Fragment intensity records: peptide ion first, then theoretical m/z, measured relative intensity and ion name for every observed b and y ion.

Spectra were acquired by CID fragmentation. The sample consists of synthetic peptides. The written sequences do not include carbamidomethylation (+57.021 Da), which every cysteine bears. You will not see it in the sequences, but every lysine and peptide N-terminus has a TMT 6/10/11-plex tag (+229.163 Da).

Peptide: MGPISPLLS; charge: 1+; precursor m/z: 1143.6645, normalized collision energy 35
361.2107 5 b1
418.2321 7 b2
429.2708 3 y4
515.2849 3 b3
516.3028 1 y5
628.3690 29 b4
715.4010 58 b5
726.4396 2 y7
783.4611 7 y8
812.4538 2 b6
925.5378 56 b7
1038.6219 100 b8

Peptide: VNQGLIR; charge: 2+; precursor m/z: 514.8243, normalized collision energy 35
175.1190 26 y1
288.2030 3 y2
329.2386 19 b1
401.2871 3 y3
443.2816 12 b2
458.3085 8 y4
571.3401 14 b3
586.3671 6 y5
628.3616 37 b4
700.4100 43 y6
741.4457 100 b5
854.5297 53 b6

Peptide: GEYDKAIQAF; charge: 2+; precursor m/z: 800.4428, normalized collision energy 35
416.2343 5 b2
526.2949 9 b5++
561.8134 27 b6++
579.2976 3 b3
618.3555 42 b7++
682.3847 100 b8++
694.3245 52 b4
717.9033 55 b9++
906.5610 42 y6
1021.5880 3 y7
1051.5824 2 b5
1122.6195 6 b6
1184.6512 6 y8
1235.7036 10 b7
1313.6938 1 y9

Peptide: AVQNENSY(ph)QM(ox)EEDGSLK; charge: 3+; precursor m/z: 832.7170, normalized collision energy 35
301.2073 9 b1
317.2103 2 y4++
376.2757 100 y1
400.2757 8 b2
439.2451 2 y6++
489.3598 56 y2
503.7664 5 y7++
528.3343 11 b3
576.3918 22 y3
577.2841 19 y8++
633.4133 35 y4
641.3134 16 y9++
642.3773 11 b4
748.4402 42 y5
762.8282 10 y10++
771.4199 26 b5
806.3442 40 y11++
863.3657 7 y12++
877.4828 20 y6
885.4628 26 b6
927.8870 6 y13++
972.4948 14 b7
984.9084 2 y14++
1006.5255 13 y7
1048.9377 4 y15++
1098.4719 3 y16++
1153.5608 5 y8
1215.5244 28 b8
1281.6194 2 y9
1343.5830 21 b9
1490.6184 9 b10
1619.6610 2 b11

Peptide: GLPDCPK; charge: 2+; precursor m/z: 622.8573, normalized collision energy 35
287.1917 33 b1
374.6967 1 y4++
376.2757 37 y1
400.2757 52 b2
423.2231 6 y5++
473.3285 29 y2
479.7651 7 y6++
497.3285 1 b3
612.3555 100 b4
633.3591 80 y3
748.3861 6 y4
772.3861 15 b5
845.4388 96 y5
869.4388 2 b6
958.5229 5 y6

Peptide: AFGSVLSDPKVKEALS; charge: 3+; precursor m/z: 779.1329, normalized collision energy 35
592.3292 1 b4
665.4290 100 y8++
691.3976 3 b5
804.4817 2 b6
891.5137 1 b7
944.5614 2 y14++
1006.5406 41 b8
1018.0956 3 y15++